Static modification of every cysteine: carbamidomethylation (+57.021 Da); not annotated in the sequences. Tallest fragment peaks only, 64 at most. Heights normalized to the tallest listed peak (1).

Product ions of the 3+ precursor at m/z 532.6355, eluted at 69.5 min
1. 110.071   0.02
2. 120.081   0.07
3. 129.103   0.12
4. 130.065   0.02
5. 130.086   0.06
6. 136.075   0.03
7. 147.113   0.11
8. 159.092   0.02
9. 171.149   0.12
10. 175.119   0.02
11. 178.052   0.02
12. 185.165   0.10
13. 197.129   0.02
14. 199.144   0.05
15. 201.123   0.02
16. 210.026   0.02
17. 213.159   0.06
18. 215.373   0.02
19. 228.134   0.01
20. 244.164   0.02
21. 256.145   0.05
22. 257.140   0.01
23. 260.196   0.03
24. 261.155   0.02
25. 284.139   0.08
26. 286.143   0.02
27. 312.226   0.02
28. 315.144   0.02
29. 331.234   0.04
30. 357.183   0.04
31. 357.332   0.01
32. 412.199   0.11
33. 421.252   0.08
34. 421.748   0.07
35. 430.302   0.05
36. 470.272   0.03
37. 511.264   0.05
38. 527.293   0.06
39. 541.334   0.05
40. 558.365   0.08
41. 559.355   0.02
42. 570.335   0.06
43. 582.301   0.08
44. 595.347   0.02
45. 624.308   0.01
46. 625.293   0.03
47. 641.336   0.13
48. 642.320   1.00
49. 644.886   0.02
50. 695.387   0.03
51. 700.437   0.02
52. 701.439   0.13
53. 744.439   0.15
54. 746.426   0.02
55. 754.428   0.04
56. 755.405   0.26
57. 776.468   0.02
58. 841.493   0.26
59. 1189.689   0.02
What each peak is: 147.11 y1, 244.16 y2, 841.49 y7, 421.25 y7^2, 357.18 b3, 257.14 b4^2, 642.32 b5, 755.41 b6, 129.10 y1-H2O, 130.09 y1-NH3, 624.31 b5-H2O, 625.29 b5-NH3, 527.29 internal-REIQ, 120.08 imm(F)
Putative peptide: LENREIQPPFKPK, probability 75% or LENREIPQPFKPK, probability 25%
The order of two neighbouring residues is in doubt.
Precursor neutral mass: 1594.885 Da

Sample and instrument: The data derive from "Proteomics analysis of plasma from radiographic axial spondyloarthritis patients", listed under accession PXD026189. Species of origin: Homo sapiens. Digestion enzyme: trypsin. Tandem mass spectra were obtained on Q Exactive HF.